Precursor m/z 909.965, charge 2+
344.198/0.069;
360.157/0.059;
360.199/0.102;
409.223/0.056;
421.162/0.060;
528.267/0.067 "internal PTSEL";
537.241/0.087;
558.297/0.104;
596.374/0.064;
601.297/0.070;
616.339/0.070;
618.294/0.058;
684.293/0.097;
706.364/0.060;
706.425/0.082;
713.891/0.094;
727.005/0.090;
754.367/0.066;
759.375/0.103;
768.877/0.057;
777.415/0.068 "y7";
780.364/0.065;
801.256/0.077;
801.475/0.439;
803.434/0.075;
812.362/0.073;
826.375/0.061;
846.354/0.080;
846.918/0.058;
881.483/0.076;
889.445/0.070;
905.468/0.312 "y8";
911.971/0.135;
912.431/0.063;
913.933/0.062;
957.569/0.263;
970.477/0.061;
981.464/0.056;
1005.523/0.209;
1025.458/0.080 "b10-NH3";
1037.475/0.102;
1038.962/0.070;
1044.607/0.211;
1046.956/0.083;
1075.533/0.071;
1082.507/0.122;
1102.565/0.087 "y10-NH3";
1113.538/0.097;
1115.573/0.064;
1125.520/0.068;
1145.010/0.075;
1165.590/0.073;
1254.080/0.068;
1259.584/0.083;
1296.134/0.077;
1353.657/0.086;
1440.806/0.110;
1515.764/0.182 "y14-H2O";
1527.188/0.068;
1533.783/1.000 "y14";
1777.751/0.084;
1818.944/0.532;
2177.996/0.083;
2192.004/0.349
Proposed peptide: DGLPTSELTQVEAMVTK
Confidence in the match: toss-up
Precursor neutral mass: 1817.915 Da

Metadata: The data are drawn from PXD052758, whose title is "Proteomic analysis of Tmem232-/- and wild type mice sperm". The analysed material came from Mus musculus. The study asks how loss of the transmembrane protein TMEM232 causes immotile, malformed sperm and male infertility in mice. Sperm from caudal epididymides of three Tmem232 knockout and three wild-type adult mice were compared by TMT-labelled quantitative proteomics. Sample conditions: material: sperm from caudal epididymis; time: 8 weeks old; multiplexed genotypes: Tmem232 knockout and wild type. Peptides were generated by digestion with trypsin. What were the spectra measured on? timsTOF Pro. Fragments with a clear isotope pattern were recalculated as singly charged ions.